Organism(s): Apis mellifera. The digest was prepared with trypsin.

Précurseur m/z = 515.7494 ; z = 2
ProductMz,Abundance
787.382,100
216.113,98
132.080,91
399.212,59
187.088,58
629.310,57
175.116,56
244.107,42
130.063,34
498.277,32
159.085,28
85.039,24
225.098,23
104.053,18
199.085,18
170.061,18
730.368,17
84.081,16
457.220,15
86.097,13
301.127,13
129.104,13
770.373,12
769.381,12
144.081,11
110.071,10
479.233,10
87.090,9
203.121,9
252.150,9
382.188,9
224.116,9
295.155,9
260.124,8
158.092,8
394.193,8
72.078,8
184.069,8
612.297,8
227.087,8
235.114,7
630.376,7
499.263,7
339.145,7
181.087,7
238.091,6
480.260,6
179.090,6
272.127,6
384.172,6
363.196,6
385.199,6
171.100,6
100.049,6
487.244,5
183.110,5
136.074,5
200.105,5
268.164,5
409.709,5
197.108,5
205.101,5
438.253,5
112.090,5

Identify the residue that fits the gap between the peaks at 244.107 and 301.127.
The match is glycine (G): gap 57.020, residue mass 57.021.

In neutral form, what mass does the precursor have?
The m/z less the proton mass (1.00728), all multiplied by 2, is 1029.484 Da.

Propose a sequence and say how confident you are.
GWGTMVSHR
ID confidence: very strong

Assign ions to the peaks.
y1 175.12
y3 399.21
y4 498.28
y5 629.31
y6 730.37
y7 787.38
y7 2+ 394.19
y8 2+ 487.24
b2 244.11
b3 301.13
y1-NH3 158.09
y2-NH3 295.16
y3-NH3 382.19
y4-H2O 480.26
y5-NH3 612.30
y7-H2O 769.38
y7-NH3 770.37
y7-H2O 2+ 385.20
b4-H2O 384.17
a2 216.11
internal SH 225.10
immonium V 72.08
immonium M 104.05
immonium H 110.07